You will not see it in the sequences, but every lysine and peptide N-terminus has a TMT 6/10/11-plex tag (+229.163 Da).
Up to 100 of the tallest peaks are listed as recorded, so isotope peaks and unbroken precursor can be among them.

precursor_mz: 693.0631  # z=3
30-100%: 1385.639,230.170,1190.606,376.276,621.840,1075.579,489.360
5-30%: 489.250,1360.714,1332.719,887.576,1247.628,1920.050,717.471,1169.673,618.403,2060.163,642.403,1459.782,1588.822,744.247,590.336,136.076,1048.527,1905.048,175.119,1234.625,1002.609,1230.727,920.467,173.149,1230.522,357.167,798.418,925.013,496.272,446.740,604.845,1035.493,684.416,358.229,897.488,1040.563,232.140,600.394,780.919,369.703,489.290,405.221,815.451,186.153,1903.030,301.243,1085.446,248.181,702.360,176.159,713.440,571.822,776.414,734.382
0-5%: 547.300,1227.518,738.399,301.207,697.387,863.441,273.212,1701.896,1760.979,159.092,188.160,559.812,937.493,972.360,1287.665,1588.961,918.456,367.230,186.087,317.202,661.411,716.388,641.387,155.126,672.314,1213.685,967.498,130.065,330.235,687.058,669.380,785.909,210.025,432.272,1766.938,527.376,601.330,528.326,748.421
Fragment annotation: 230.170 is intact tag; 1190.606 is b7; 376.276 is y1; 1075.579 is b6; 489.360 is y2; 489.250 is b3; 1360.714 is b9; 1332.719 is a9; 887.576 is y6; 1247.628 is b8; 717.471 is y4; 618.403 is y3; 1459.782 is b10; 1588.822 is b11; 1002.609 is y7; 600.394 is y3-H2O; 702.360 is int DKND; 1701.896 is b12; 1760.979 is y12; 317.202 is b1; 687.058 is p-H2O(3+); 785.909 is b11-H2O(2+)
Sequence: SGDKNDDGLVEIK (confidence 0.99)
Calculated mass: 2076.1671 Da
Precursor error: +0.2 ppm
Species: Canis lupus

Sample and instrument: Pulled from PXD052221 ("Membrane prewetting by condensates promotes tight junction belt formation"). The sample derives from Canis lupus familiaris. Conditions of this sample: strain: MDCK-II. The proteins had been digested by trypsin. Instrument used: Orbitrap Fusion Lumos.